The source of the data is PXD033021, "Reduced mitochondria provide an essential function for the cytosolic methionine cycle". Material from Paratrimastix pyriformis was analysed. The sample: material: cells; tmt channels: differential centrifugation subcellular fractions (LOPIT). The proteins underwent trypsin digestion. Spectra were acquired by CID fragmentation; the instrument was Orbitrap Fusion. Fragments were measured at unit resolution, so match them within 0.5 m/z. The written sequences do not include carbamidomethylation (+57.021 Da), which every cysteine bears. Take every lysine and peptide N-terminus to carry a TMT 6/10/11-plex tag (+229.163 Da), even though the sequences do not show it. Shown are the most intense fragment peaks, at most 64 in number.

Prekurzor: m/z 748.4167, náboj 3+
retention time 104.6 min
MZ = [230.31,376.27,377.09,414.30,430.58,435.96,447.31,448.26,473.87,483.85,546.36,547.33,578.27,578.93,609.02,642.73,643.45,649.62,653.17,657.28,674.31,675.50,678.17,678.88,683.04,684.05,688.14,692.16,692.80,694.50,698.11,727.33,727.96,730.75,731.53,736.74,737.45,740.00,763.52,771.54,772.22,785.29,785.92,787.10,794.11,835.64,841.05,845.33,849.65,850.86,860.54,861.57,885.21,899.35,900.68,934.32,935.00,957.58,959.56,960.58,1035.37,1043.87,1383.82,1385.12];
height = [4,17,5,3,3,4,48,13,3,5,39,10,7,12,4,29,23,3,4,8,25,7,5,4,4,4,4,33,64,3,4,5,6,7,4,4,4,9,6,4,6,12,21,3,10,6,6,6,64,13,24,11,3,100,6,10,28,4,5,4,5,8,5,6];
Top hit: NHLTGQFQEVWQVAK
Assignment confidence: confident, 99%
Mods: only the fixed ones | Elemental formula: C97[13C]8H161N25[15N]2O27 | Monoisotopic mass: 2242.2264 Da | Precursor mass error: +0.8 ppm | Bonds covered: 8 of 14 | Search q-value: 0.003 | Neutral mass: 2242.228 Da | Residues whose order the peaks leave open: N1-F7
Ions assigned:
376.27	y1
447.31	y2
546.36	y3
674.31	y4
860.54	y5
959.56	y6
609.02	y8++
578.27	b8++
642.73	b9++
1383.82	b10
692.80	b10++
785.29	b11++
849.65	b12++
899.35	b13++
934.32	b14++
737.45	y10-H2O++
377.09	y1 isotope
448.26	y2 isotope
547.33	y3 isotope
675.50	y4 isotope
861.57	y5 isotope
960.58	y6 isotope